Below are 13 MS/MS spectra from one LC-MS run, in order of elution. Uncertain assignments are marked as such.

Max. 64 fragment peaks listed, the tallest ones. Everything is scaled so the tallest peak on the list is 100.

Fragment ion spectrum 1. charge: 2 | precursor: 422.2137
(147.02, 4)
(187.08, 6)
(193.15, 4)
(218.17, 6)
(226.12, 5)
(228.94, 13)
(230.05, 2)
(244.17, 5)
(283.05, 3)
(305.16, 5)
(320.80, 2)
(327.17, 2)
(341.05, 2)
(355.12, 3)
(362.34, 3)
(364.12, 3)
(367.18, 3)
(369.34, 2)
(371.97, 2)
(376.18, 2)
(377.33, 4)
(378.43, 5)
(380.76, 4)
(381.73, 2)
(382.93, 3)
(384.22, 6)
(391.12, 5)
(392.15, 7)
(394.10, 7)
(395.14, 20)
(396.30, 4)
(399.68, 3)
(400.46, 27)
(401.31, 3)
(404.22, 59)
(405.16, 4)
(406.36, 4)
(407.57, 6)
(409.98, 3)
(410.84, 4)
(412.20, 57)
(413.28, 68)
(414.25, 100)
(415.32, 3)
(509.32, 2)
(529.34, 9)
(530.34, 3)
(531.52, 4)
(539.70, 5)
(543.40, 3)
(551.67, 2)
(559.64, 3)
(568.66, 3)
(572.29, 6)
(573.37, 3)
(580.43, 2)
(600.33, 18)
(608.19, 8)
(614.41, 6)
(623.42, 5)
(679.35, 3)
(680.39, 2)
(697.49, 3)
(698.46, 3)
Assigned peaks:
m/z 147.02: y1
m/z 218.17: y2
m/z 414.25: y4
m/z 543.40: y5
m/z 600.33: y6
m/z 244.17: b2
m/z 226.12: b2-H2O
m/z 283.05: b3-H2O
m/z 412.20: b4-H2O
m/z 679.35: b7-H2O
m/z 413.28: precursor-H2O 2+
m/z 415.32: y4 isotope
Best match: ENGEPVAK (80%)

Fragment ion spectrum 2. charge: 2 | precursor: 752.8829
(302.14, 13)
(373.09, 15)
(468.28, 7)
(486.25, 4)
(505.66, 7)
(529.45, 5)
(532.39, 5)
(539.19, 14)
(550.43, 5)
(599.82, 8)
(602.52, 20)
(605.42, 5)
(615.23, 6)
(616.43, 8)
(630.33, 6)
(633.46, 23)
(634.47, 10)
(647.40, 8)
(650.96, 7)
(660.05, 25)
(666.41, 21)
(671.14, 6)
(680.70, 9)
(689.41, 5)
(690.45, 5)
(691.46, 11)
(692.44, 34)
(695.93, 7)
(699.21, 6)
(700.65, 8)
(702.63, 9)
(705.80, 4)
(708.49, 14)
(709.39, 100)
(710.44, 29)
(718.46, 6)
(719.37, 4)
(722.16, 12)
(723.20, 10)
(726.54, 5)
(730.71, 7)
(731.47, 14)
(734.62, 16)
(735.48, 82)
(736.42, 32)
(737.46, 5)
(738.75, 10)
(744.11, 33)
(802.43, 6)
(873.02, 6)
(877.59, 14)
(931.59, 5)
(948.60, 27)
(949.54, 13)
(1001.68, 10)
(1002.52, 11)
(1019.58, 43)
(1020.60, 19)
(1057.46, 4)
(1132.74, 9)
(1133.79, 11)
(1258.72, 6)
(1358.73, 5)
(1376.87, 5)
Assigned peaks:
m/z 532.39: y4
m/z 633.46: y5
m/z 877.59: y7
m/z 948.60: y8
m/z 1019.58: y9
m/z 1132.74: y10
m/z 602.52: y11 2+
m/z 660.05: y12 2+
m/z 709.39: y13 2+
m/z 302.14: b3
m/z 373.09: b4
m/z 486.25: b5
m/z 1358.73: b13
m/z 616.43: y5-NH3
m/z 731.47: y6-NH3
m/z 931.59: y8-NH3
m/z 1002.52: y9-NH3
m/z 468.28: b5-H2O
m/z 539.19: b6-H2O
m/z 529.45: a6
m/z 744.11: precursor-H2O 2+
m/z 634.47: y5 isotope
m/z 949.54: y8 isotope
m/z 1020.60: y9 isotope
Best match: SVDAIAAEDTRQTK (99%)
Molecular formula: C61H105N19O25
Backbone bonds with an ion: 10 of 13
Protein: Ribosomal RNA small subunit methyltransferase I (rsmI, P37544)

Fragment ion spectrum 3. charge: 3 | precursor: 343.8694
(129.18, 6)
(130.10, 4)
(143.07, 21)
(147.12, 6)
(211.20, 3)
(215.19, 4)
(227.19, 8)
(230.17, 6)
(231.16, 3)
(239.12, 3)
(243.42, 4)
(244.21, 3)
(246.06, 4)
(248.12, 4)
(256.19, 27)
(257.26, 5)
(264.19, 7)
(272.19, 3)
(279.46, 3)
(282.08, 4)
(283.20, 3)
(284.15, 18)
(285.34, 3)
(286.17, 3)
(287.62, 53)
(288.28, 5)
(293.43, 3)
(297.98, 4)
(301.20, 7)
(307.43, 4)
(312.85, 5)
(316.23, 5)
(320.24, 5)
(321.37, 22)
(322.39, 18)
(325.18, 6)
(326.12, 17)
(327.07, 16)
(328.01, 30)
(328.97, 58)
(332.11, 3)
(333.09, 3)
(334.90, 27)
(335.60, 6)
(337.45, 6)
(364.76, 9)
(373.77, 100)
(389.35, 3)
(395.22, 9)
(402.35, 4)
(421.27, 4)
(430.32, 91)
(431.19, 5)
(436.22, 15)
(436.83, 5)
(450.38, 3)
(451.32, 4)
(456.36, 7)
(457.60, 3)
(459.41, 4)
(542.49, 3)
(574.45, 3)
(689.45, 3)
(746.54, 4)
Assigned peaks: none made
Best match: unknown

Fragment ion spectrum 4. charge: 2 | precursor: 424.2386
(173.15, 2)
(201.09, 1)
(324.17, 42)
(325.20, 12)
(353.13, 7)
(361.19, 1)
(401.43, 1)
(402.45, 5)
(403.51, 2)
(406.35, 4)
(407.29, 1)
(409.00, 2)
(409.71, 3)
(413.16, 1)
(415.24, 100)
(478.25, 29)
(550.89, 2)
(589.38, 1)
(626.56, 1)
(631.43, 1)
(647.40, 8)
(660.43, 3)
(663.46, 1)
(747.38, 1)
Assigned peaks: none made
Best match: unidentified

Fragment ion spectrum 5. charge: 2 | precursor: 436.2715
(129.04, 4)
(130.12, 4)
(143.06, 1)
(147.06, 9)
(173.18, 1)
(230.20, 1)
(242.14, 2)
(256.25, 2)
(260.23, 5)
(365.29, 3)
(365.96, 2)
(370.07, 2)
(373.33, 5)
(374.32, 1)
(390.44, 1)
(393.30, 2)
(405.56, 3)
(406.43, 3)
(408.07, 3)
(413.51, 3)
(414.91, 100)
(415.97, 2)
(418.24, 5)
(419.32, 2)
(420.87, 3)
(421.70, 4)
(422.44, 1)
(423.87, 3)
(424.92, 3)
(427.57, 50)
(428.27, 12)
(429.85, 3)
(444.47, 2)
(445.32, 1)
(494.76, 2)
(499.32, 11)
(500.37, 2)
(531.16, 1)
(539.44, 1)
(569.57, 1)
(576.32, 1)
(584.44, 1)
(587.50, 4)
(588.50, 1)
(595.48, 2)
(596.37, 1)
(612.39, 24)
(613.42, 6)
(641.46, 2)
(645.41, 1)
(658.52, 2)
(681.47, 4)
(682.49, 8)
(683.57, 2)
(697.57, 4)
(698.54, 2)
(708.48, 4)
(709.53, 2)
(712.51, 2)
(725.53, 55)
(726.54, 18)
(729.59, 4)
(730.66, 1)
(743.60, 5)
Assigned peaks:
m/z 147.06: y1
m/z 260.23: y2
m/z 373.33: y3
m/z 743.60: y6
m/z 499.32: b4
m/z 612.39: b5
m/z 725.53: b6
m/z 129.04: y1-H2O
m/z 130.12: y1-NH3
m/z 708.48: b6-NH3
m/z 697.57: a6
m/z 427.57: precursor-H2O 2+
m/z 374.32: y3 isotope
m/z 500.37: b4 isotope
m/z 709.53: b6-NH3 isotope
Best match: QITRLIQ (65%)

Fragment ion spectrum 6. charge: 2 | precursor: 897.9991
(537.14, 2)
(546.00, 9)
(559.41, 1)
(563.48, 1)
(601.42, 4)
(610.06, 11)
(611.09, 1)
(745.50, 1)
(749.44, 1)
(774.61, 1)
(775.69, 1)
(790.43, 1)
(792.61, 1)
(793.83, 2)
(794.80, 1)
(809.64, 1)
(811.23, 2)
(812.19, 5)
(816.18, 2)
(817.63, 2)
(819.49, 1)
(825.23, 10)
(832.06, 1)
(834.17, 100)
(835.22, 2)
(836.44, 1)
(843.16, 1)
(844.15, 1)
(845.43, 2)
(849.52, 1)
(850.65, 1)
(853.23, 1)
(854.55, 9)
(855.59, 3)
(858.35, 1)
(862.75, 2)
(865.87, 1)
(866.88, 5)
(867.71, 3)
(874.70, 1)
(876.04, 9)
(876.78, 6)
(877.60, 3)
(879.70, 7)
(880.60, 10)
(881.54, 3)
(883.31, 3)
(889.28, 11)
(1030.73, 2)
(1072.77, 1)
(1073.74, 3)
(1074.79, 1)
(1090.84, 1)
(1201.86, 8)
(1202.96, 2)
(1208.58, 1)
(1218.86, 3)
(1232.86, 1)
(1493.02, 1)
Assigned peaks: none made
Best match: no confident match

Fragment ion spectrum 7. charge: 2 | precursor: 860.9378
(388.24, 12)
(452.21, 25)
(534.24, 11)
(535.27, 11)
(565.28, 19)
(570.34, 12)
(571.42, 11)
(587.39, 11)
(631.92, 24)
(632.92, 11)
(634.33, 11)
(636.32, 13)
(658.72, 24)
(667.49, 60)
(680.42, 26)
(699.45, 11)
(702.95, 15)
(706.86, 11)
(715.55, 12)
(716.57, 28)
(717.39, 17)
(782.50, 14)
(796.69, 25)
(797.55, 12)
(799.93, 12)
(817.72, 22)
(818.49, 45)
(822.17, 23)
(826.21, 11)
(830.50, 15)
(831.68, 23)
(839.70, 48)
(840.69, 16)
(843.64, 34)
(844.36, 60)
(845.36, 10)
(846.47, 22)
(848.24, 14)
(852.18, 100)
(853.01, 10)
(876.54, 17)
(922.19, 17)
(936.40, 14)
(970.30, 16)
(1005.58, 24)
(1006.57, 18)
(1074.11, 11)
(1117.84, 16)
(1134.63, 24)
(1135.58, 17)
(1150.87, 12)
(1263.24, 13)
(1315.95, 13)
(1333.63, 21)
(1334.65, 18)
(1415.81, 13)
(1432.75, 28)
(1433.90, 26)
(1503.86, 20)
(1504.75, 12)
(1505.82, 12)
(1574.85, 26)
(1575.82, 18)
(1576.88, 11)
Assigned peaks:
m/z 388.24: y4
m/z 587.39: y6
m/z 716.57: y7
m/z 796.69: y13 2+
m/z 876.54: b6
m/z 1005.58: b7
m/z 1134.63: b8
m/z 1333.63: b10
m/z 667.49: b10 2+
m/z 1432.75: b11
m/z 1503.86: b12
m/z 1574.85: b13
m/z 699.45: y7-NH3
m/z 1415.81: b11-NH3
m/z 852.18: precursor-H2O 2+
m/z 1006.57: b7 isotope
m/z 1135.58: b8 isotope
m/z 1334.65: b10 isotope
m/z 1433.90: b11 isotope
m/z 1504.75: b12 isotope
m/z 1575.82: b13 isotope
Best match: EYWRQLEEQAVAAK (95%)
Molecular formula: C77H117N21O24
Backbone bonds with an ion: 8 of 13
Protein: Surfactin synthase subunit 1 (srfAA, P27206)

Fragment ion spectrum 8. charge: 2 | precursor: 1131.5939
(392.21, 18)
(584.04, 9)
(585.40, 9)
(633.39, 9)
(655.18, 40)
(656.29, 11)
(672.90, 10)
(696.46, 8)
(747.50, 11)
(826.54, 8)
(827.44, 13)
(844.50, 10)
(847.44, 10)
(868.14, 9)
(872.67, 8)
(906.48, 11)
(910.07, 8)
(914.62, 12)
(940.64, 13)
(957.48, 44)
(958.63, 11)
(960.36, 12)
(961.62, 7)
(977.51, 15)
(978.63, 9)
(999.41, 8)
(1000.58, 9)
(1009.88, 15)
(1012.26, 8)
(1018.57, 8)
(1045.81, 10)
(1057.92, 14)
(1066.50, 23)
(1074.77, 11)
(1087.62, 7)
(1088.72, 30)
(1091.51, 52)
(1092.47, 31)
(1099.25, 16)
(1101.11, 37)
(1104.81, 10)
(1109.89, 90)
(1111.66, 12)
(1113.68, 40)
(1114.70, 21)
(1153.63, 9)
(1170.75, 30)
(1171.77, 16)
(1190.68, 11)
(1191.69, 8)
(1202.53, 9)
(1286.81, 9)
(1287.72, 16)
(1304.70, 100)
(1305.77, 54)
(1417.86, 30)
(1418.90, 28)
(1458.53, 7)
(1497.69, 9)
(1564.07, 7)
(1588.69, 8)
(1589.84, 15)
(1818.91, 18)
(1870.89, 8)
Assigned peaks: none made
Best match: no peptide assigned

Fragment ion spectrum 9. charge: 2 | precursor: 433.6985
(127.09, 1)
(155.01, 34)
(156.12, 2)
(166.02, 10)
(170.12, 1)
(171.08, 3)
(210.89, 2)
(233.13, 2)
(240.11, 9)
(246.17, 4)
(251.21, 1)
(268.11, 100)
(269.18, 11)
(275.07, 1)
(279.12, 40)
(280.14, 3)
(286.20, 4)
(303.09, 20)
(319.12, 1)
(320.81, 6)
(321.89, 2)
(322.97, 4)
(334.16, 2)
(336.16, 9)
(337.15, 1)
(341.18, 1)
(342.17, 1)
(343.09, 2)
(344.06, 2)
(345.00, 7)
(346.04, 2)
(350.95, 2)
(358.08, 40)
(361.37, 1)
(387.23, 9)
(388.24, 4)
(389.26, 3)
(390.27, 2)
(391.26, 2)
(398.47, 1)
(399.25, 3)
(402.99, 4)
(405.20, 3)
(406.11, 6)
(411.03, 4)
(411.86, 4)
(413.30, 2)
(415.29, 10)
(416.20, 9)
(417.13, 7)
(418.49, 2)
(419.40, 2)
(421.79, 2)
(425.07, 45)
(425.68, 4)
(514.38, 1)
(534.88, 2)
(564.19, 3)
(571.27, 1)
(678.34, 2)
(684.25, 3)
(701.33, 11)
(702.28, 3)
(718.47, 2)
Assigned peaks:
m/z 166.02: y1
m/z 279.12: y2
m/z 336.16: y3
m/z 564.19: y5
m/z 303.09: b3
m/z 701.33: b7
m/z 171.08: b2-H2O
m/z 286.20: b3-NH3
m/z 684.25: b7-NH3
m/z 406.11: a4
m/z 425.07: precursor-H2O 2+
m/z 702.28: b7 isotope
Best match: GMNMPGLF (80%)

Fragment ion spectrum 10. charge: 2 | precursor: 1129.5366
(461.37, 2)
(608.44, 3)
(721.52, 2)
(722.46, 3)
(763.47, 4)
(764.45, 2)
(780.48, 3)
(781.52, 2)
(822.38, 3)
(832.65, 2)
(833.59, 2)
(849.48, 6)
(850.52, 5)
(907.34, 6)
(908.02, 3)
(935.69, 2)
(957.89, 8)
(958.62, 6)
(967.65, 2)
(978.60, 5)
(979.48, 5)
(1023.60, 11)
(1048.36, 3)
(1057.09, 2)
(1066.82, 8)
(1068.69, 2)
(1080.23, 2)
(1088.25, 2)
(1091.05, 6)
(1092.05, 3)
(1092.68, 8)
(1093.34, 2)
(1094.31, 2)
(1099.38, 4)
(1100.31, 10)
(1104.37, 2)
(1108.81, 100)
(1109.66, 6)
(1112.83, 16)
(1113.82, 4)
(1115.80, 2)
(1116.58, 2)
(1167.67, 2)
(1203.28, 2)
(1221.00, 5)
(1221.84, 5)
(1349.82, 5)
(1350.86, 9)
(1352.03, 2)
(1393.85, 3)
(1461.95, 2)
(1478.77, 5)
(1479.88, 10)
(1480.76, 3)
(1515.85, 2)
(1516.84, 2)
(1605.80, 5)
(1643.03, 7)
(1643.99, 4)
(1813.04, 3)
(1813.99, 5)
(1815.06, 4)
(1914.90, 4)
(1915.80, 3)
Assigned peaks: none made
Best match: not identified

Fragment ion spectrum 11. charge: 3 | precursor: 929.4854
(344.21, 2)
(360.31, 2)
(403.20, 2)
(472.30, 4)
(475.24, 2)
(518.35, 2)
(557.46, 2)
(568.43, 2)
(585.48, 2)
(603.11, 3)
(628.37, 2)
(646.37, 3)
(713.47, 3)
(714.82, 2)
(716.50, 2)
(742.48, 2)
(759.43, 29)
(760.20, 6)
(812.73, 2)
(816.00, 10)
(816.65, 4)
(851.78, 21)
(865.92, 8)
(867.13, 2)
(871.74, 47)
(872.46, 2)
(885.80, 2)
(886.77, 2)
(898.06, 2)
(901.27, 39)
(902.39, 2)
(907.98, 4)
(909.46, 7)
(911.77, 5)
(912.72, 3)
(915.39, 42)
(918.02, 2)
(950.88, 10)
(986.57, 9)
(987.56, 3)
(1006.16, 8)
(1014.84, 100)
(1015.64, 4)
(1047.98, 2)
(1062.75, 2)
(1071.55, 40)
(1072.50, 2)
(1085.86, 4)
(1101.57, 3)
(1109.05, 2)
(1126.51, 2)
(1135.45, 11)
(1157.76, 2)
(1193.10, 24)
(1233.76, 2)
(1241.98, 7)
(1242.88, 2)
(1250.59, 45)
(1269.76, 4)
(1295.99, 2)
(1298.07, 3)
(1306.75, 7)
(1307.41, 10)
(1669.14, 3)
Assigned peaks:
m/z 872.46: y8
m/z 950.88: y18 2+
m/z 1014.84: y19 2+
m/z 1071.55: y20 2+
m/z 1135.45: y21 2+
m/z 518.35: b4
m/z 646.37: b5
m/z 759.43: b6
m/z 816.00: b14 2+
m/z 901.27: b16 2+
m/z 1250.59: b23 2+
m/z 1306.75: b24 2+
m/z 871.74: b24 3+
Best match: DKNC[Carbamidomethyl]KLQIGGSDQWGNITAGLELIR (90%)
Molecular formula: C119H196N36O39S
Backbone bonds with an ion: 9 of 24
Protein: Tyrosine--tRNA ligase 1 (tyrS1, P22326)

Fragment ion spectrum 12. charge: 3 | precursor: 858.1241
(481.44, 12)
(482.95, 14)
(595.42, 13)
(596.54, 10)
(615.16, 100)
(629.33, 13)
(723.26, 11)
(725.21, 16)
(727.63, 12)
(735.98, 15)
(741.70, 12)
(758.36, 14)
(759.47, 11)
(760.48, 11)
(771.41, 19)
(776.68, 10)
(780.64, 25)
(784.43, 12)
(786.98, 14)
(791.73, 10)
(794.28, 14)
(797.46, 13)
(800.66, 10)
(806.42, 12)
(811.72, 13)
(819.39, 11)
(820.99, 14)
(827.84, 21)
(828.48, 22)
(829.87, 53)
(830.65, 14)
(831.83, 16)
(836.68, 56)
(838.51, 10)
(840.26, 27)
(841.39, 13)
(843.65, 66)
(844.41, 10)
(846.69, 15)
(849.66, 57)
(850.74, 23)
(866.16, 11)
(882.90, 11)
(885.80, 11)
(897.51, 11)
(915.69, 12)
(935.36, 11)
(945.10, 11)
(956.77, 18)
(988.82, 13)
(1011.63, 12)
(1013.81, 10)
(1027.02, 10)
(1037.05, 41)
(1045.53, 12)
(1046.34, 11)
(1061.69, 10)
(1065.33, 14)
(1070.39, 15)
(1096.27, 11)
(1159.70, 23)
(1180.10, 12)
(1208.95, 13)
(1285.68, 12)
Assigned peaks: none made
Best match: no confident match

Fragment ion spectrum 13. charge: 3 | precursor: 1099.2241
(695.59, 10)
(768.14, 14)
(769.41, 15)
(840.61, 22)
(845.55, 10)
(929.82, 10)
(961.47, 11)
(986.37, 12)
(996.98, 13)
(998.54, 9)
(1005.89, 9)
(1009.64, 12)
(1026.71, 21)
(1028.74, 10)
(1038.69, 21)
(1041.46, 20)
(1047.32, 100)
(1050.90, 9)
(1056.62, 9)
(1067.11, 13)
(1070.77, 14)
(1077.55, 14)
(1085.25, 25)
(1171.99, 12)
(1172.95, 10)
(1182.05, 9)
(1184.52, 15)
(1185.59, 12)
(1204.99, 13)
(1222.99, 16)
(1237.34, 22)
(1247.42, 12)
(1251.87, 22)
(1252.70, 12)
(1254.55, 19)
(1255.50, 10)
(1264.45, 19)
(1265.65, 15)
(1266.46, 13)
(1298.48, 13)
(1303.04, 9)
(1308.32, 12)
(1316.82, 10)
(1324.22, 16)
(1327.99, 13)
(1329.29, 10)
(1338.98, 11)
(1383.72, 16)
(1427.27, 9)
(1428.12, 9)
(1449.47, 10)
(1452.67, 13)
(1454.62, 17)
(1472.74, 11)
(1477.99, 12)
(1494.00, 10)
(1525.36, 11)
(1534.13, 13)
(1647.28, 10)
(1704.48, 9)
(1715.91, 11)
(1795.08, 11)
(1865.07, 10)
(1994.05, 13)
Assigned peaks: none made
Best match: none found

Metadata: Species: Bacillus subtilis subsp. subtilis str. 168. Protein digestion was performed with trypsin. The peptide ions were fragmented by CID. Fragments were measured at unit resolution, so match them within 0.5 m/z.